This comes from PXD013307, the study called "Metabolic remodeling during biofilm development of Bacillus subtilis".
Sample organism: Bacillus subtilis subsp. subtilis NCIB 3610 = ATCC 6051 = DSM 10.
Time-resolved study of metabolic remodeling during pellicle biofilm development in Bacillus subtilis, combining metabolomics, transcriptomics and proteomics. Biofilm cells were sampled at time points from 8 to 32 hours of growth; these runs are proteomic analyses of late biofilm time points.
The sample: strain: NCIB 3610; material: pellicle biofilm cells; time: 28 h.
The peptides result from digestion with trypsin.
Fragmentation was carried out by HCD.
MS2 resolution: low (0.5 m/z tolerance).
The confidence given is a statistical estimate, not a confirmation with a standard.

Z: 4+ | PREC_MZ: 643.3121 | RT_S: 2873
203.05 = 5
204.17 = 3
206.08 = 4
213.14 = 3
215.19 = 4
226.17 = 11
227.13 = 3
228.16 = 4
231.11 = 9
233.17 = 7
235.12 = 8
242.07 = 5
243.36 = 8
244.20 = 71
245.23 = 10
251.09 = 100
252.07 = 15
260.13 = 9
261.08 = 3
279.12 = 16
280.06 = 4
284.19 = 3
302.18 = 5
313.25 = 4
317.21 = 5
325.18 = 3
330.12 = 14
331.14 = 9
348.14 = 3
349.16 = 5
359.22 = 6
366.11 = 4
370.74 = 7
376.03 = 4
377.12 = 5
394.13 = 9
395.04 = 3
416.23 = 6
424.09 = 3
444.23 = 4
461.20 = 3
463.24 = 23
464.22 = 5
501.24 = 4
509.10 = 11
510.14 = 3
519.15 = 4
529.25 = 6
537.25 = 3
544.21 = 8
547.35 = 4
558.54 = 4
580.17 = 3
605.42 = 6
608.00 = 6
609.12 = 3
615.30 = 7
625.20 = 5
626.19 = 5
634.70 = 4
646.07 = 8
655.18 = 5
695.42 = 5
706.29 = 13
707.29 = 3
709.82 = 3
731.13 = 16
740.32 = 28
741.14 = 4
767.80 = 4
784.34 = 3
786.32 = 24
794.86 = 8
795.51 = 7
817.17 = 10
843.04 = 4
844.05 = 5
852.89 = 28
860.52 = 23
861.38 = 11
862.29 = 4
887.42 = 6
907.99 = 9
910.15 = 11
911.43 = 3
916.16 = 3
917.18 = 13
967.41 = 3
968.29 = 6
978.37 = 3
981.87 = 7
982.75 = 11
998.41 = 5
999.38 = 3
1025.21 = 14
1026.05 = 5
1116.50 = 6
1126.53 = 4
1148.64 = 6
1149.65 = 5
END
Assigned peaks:
  226.17 y2-H2O
  244.20 y2
  251.09 a2
  279.12 b2
  359.22 y3
  366.11 a3
  394.13 b3
  395.04 b3+i
  509.10 b4
  510.14 b4+i
  706.29 y6
  707.29 y6+i
  817.17 y14^2
  852.89 y15^2
Matches: {"DYDDVMQAVDEAIKRDPHIDPK": "almost certain"}
Mods: none | Formula: C110H172N30O39S | Calculated monoisotopic mass: 2569.2119 Da | Matched intensity: 34% | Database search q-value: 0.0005 | Protein: Uncharacterized peptidase YuxL (yuxL, P39839) | Protein positions: 489-510 | Protein's organism: Bacillus subtilis | Precursor neutral mass: 2569.219 Da